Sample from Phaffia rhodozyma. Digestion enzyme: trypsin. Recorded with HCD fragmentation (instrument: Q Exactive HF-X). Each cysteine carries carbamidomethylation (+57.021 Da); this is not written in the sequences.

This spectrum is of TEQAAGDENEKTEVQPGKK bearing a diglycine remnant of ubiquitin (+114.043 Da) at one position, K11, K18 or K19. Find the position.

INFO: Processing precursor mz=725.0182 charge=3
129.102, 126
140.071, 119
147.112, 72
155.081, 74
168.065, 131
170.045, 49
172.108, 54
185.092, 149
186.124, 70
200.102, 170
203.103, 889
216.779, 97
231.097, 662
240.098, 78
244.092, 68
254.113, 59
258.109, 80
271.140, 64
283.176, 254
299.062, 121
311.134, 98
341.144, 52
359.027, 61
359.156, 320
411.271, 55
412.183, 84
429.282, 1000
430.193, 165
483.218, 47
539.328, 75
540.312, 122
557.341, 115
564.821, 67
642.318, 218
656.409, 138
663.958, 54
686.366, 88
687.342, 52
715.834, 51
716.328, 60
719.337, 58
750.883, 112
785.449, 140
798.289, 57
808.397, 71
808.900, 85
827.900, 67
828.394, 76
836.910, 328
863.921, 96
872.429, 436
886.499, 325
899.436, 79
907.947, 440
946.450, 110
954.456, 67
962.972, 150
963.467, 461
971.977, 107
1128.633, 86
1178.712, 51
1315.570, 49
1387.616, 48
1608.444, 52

Agreement with y4 at 429.282, y7 at 785.449 and y8 at 886.499 is found for K11 but not for K18. Agreement with y4 at 429.282, y7 at 785.449 and y8 at 886.499 is found for K11 but not for K19. The modification lies on K11, hence TEQAAGDENEK[+114.0429]TEVQPGKK.

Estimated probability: 0.99
Annotation: 429.282 -> y4, 203.103 -> a2, 231.097 -> b2, 963.467 -> y17-NH3++, 907.947 -> y16++, 872.429 -> y15++, 836.910 -> y14++, 886.499 -> y8, 359.156 -> b3, 283.176 -> internal-PGK, 200.102 -> internal-QA, 430.193 -> b4, 962.972 -> y17-H2O++, 785.449 -> y7, 656.409 -> y6, 129.102 -> y1-H2O, 540.312 -> y5-NH3, 557.341 -> y5, 750.883 -> y12++, 971.977 -> y17++, 863.921 -> y15-NH3++, 686.366 -> y11++, 1128.633 -> y9, 808.900 -> y13++ iso1, 412.183 -> b4-H2O, 258.109 -> internal-EQ, 899.436 -> y16-NH3++, 240.098 -> internal-EQ-H2O, 828.394 -> y14-NH3++, 155.081 -> internal-PG, 147.112 -> y1, 808.397 -> y13++, 186.124 -> internal-GK, 244.092 -> internal-EN, 564.821 -> y9++, 827.900 -> y14-H2O++, 271.140 -> internal-QAA, 719.337 -> p-NH3+++, 411.271 -> y4-H2O, 172.108 -> internal-QA-CO, 341.144 -> b3-H2O, 483.218 -> b5-H2O